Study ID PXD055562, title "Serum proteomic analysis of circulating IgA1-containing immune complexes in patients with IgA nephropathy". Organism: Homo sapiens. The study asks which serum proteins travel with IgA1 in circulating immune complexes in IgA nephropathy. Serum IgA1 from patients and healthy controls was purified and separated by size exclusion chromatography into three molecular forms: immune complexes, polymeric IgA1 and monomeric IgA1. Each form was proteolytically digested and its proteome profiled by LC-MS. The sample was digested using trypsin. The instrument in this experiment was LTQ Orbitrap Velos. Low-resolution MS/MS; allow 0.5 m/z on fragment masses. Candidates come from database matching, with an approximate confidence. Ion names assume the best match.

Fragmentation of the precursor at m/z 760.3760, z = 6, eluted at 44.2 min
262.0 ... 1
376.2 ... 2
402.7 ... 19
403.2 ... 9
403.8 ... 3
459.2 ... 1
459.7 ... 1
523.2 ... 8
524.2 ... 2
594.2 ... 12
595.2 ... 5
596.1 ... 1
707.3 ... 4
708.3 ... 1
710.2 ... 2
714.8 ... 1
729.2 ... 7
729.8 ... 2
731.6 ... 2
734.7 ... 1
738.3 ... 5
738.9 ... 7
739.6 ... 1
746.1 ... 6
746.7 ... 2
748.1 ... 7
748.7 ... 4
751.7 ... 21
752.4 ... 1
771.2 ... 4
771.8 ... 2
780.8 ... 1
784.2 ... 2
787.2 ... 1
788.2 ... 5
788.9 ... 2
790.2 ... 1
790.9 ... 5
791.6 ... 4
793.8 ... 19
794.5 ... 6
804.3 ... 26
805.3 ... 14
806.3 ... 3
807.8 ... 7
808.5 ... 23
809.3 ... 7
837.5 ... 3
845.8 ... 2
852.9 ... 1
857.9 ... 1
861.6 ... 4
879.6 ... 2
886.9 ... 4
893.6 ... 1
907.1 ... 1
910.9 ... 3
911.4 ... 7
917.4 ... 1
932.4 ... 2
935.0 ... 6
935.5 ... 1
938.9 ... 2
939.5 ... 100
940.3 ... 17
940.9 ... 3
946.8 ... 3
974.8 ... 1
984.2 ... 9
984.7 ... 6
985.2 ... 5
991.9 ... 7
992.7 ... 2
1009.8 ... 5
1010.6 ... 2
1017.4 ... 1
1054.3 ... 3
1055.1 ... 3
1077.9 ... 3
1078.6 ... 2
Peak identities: 940.3 (y16++) | 403.2 (y3)
Rank 1: LDPLRGHYFLFDCPGQVELCTHHGALRSIFSQMAQWDLR
Confidence: very likely, 90%
Not ruled out: nothing close
Mods: none | Precursor mass error: +0.7 ppm | Matched intensity: 5% | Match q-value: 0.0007 | Order not shown by the fragments: L1-H23, G24-W36, D37-R39